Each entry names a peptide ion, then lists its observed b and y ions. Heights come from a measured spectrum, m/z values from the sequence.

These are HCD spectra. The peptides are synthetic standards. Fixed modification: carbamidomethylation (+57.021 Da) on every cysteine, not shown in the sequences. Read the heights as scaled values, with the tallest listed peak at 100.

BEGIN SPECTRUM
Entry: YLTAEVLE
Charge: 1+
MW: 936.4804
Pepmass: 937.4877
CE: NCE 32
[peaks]
578.282[100.00] [b5]
277.155[56.01] [b2]
378.202[50.98] [b3]
677.350[42.99] [b6]
261.145[40.99] [y2]
END SPECTRUM

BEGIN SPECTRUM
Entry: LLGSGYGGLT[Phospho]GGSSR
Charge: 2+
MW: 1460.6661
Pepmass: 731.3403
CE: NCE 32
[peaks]
871.367[100.00] [y9]
1235.505[79.00] [y13]
227.175[77.98] [b2]
463.226[75.98] [y5]
1091.452[36.01] [y11]
284.197[28.00] [b3]
814.345[28.00] [y8]
1034.430[23.00] [y10]
1178.484[18.01] [y12]
175.119[16.00] [y1]
406.204[14.00] [y4]
644.240[14.00] [y6]
436.187[10.00] [y9++]
517.719[10.00] [y10++]
428.250[9.00] [b5]
618.256[9.00] [y13++]
589.746[8.00] [y12++]
591.314[8.00] [b6]
262.151[7.00] [y2]
349.183[7.00] [y3]
371.229[6.00] [b4]
END SPECTRUM

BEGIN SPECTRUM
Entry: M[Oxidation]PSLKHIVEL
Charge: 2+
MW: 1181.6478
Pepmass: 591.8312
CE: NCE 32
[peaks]
412.228[100.00] [b7++]
823.449[70.75] [b7]
461.763[60.99] [b8++]
245.095[58.54] [b2]
132.102[56.10] [y1]
526.284[56.10] [b9++]
710.365[51.22] [b6]
922.518[48.78] [b8]
355.686[39.01] [b6++]
738.451[34.16] [y6]
1035.620[26.83] [y9]
261.145[24.39] [y2]
938.567[24.39] [y8]
360.213[21.95] [y3]
END SPECTRUM

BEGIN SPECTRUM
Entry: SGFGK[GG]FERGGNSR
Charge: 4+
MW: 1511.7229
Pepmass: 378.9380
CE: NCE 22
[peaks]
461.728[100.00] [y8++]
456.897[81.98] [y11+++]
611.308[39.99] [y10++]
407.874[35.01] [y10+++]
388.867[28.00] [y9+++]
582.797[26.00] [y9++]
388.194[23.00] [y7++]
475.904[22.00] [y12+++]
145.061[18.01] [b2]
323.673[6.00] [y6++]
292.129[4.00] [b3]
296.148[4.00] [b5++]
175.119[3.00] [y1]
308.155[3.00] [y8+++]
262.151[2.00] [y2]
349.151[2.00] [b4]
490.237[2.00] [y5]
591.289[1.00] [b5]
684.842[1.00] [y11++]
713.353[1.00] [y12++]
END SPECTRUM

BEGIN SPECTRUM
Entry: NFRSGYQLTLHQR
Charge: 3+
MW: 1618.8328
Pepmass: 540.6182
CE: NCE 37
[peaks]
654.368[100.00] [y5]
440.236[77.00] [y3]
725.337[64.01] [b6]
553.320[56.98] [y4]
853.395[54.98] [b7]
767.452[45.00] [y6]
175.119[32.01] [y1]
220.622[29.00] [y3++]
303.178[25.00] [y2]
562.273[23.00] [b5]
966.479[9.00] [b8]
277.164[8.00] [y4++]
418.220[8.00] [b3]
327.688[7.00] [y5++]
363.172[7.00] [b6++]
427.201[7.00] [b7++]
1067.527[6.00] [b9]
753.402[5.00] [y12++]
895.511[5.00] [y7]
483.743[4.00] [b8++]
534.267[4.00] [b9++]
679.868[4.00] [y11++]
1180.611[4.00] [b10]
262.119[3.00] [b2]
384.230[3.00] [y6++]
505.252[3.00] [b4]
601.817[2.00] [y10++]
END SPECTRUM